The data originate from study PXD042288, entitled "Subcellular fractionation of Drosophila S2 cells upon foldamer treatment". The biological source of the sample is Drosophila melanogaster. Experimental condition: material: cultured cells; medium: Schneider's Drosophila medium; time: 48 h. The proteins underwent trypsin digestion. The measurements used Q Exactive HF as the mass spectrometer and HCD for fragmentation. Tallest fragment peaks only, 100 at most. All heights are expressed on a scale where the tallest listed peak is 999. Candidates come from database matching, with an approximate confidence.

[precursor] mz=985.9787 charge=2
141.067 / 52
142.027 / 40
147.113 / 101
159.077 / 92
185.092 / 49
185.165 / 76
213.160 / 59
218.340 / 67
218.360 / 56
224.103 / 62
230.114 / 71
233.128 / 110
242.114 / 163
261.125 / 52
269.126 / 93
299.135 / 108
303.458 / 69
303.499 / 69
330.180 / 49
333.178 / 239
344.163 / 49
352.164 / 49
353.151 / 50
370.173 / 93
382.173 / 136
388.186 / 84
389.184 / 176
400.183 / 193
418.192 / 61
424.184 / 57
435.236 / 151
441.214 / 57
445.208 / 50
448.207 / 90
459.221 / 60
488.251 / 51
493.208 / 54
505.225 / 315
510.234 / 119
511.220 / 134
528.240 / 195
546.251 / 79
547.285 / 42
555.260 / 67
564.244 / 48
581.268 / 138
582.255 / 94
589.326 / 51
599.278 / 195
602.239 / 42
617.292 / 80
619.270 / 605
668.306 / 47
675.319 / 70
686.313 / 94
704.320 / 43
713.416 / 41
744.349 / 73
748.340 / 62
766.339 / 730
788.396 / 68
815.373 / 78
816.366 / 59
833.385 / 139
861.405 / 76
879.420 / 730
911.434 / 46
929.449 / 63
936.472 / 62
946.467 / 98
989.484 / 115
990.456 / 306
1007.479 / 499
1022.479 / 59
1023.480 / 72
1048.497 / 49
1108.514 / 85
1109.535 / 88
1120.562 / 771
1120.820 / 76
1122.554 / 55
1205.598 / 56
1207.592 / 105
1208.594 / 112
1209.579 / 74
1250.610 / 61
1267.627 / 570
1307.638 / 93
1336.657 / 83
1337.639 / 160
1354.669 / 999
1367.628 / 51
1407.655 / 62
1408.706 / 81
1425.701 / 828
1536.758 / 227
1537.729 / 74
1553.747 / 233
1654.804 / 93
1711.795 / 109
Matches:
1. GTTGTQASFLQLFNGDGEK (confidence 0.99)
Formula: C85H131N23O31
Precursor error: +2.4 ppm
Matched intensity: 69%
Cleavages seen: 16 of 18
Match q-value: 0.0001
Protein match: Adenylosuccinate lyase (Adsl, Q9VEP6)
Position in protein: 195-213
Protein's organism: Drosophila melanogaster
Measured neutral mass: 1969.943 Da
Order not shown by the fragments: G1-T2, G17-E18
Assigned peaks: {"y12": 1354.669, "y13": 1425.701, "y10": 1120.562, "y7": 766.339, "y8": 879.420, "y6": 619.270, "y11": 1267.627, "y9": 1007.479, "y5": 505.225, "y9-NH3": 990.456, "y3": 333.178, "y14": 1553.747, "y14-NH3": 1536.758, "b6-H2O": 528.240, "b7-H2O": 599.278, "b5-H2O": 400.183, "b3-H2O": 242.114, "y12-NH3": 1337.639, "b9-H2O": 833.385, "y9-H2O": 989.484, "y16": 1711.795, "b4-H2O": 299.135, "y1": 147.113, "b10-H2O": 946.467, "b8-H2O": 686.313, "y15": 1654.804, "b2": 159.077, "y4": 448.207, "y12-H2O": 1336.657, "b7": 617.292, "b6": 546.251, "y8-H2O": 861.405, "internal TQ": 230.114, "y7-H2O": 748.340, "y11-NH3": 1250.610, "b5": 418.192, "b12": 1205.598, "b2-H2O": 141.067, "b8": 704.320, "y6-NH3": 602.239}